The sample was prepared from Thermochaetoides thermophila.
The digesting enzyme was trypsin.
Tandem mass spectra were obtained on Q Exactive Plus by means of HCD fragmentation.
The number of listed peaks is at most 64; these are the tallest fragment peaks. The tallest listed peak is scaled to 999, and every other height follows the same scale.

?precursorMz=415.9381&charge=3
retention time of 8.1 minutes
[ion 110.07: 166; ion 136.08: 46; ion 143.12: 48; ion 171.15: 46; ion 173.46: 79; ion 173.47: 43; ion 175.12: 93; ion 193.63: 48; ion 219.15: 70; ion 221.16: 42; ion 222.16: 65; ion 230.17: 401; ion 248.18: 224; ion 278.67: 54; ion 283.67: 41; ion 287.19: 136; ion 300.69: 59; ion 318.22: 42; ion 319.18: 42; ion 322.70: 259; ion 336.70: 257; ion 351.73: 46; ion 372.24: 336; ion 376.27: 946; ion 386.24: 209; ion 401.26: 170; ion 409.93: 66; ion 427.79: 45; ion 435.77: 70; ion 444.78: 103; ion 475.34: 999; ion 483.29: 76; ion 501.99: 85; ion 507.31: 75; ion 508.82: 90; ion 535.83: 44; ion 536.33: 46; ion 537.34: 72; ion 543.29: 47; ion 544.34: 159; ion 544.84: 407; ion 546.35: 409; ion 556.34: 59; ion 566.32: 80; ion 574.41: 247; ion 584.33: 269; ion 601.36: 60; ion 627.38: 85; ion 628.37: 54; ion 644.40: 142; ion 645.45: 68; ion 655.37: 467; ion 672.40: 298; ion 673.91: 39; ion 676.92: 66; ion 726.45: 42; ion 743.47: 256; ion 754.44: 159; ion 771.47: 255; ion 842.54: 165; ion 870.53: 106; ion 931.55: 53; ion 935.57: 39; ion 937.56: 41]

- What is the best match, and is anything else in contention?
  {"(+229.16)-RGGTAVVK(+229.16)": "95%"}

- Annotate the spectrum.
  376.27 [y1] | 475.34 [y2] | 574.41 [y3] | 645.45 [y4] | 601.36 [b4] | 672.40 [b5] | 336.70 [b5^2+] | 771.47 [b6] | 386.24 [b6^2+] | 870.53 [b7] | 435.77 [b7^2+] | 483.29 [b3-NH3] | 584.33 [b4-NH3] | 655.37 [b5-NH3] | 754.44 [b6-NH3] | 644.40 [a5] | 743.47 [a6] | 842.54 [a7] | 409.93 [p-H2O^3+] | 230.17 [intact tag]